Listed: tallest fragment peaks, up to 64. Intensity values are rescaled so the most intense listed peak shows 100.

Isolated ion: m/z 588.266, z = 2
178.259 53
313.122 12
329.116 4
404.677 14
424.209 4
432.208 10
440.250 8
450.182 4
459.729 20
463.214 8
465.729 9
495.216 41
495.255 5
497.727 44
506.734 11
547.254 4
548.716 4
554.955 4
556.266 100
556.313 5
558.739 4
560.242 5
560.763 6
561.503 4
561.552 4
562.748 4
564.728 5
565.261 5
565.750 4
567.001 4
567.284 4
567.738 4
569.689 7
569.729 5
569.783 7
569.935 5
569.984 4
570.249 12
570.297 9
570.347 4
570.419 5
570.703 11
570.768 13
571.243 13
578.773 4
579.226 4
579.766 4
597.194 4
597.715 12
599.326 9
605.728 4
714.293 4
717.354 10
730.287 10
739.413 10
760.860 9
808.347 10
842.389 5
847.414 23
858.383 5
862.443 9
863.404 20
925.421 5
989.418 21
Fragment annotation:
  313.122 y2 +MY
  450.182 y3 +H
  714.293 y5 +TY
  842.389 y6 +K
  989.418 y7 +M(+15.99)
  495.216 y7^2+
  863.404 b7
  432.208 b7^2+
  497.727 b8^2+ +M
  925.421 y7-CH4SO
  463.214 y7-CH4SO^2+
  556.266 parent-CH4SO^2+
Top hit: SVM(+15.99)KTYHMY (65%); or SVMKTYHM(+15.99)Y (30%)
Positional isomers that this scan does not fully resolve.
Measured neutral mass: 1174.517 Da

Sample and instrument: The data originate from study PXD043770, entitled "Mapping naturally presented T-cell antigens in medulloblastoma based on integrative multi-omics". organism=Homo sapiens. Sample conditions: material: brain tumor tissue; clinical group: medulloblastoma; extract: HLA class I immunoprecipitation (W6/32). Proteolytic digestion was not part of the sample preparation. Acquisition details: instrument Orbitrap Fusion Lumos, fragmentation CID.